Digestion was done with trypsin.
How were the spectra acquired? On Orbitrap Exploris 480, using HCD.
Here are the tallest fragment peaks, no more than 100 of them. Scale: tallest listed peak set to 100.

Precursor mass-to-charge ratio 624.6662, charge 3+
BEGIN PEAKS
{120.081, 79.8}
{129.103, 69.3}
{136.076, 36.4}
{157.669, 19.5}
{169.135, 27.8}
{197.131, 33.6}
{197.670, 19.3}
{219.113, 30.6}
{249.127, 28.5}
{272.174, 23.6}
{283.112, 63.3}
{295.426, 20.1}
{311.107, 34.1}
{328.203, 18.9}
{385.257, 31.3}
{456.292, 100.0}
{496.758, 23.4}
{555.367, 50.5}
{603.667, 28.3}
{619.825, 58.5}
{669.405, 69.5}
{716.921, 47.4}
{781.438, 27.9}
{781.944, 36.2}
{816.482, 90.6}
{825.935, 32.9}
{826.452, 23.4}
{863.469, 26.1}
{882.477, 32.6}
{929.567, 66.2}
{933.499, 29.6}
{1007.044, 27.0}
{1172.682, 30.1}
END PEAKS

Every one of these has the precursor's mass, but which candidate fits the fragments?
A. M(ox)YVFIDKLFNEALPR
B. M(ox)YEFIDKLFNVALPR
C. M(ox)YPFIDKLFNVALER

It is B, M(ox)YEFIDKLFNVALPR. b and y ion matches: 5 for A, 11 for B and 2 for C.

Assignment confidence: very strong, 99%
Labelled peaks:
120.081  imm(F)
136.076  imm(Y)
272.174  y2
283.112  a2
311.107  b2
385.257  y3
456.292  y4
555.367  y5
669.405  y6
716.921  y12²⁺
781.438  y13²⁺
781.944  y13²⁺+i
816.482  y7
929.567  y8
1172.682  y10